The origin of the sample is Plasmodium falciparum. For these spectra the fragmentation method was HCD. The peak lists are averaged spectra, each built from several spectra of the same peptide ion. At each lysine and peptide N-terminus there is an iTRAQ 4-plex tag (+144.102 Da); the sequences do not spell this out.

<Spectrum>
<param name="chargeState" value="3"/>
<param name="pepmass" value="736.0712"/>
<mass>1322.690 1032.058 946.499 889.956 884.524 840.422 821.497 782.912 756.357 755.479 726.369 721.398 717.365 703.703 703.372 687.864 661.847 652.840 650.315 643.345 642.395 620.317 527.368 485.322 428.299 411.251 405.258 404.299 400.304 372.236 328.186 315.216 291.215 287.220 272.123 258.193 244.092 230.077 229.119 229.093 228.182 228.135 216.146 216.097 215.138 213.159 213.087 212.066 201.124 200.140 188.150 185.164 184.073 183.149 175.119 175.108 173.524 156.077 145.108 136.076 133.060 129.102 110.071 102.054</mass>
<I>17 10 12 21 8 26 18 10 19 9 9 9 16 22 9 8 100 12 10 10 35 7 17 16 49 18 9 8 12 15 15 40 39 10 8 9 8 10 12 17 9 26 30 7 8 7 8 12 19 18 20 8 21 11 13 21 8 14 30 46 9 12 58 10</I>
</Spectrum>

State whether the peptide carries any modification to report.
No, none to report.

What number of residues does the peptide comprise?
Residues: 18.

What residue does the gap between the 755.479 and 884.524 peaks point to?
Delta = 129.045; match: glutamate (E) (residue mass 129.043).

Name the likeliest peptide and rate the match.
AVLVDLEPGTMDSIRSSK, 0.99

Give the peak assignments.
y1+ = 291.215, y6+ = 821.497, y6++ = 411.251, y11+ = 1322.690, y11++ = 661.847, y12++ = 726.369, y13++ = 782.912, y14++ = 840.422, y15++ = 889.956, y16++ = 946.499, b1+ = 216.146, b2+ = 315.216, b3+ = 428.299, b4+ = 527.368, b5+ = 642.395, b6+ = 755.479, b7+ = 884.524, y11-H2O++ = 652.840, y12-H2O++ = 717.365, a1+ = 188.150, a2+ = 287.220, a3+ = 400.304, internal VL-CO = 185.164, internal SI = 201.124, internal VL = 213.159, internal DL = 229.119, internal LVD = 328.186, imm. E = 102.054, intact tag = 145.108

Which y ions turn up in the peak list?
y1, y6, y11, y12, y13, y14, y15 and y16.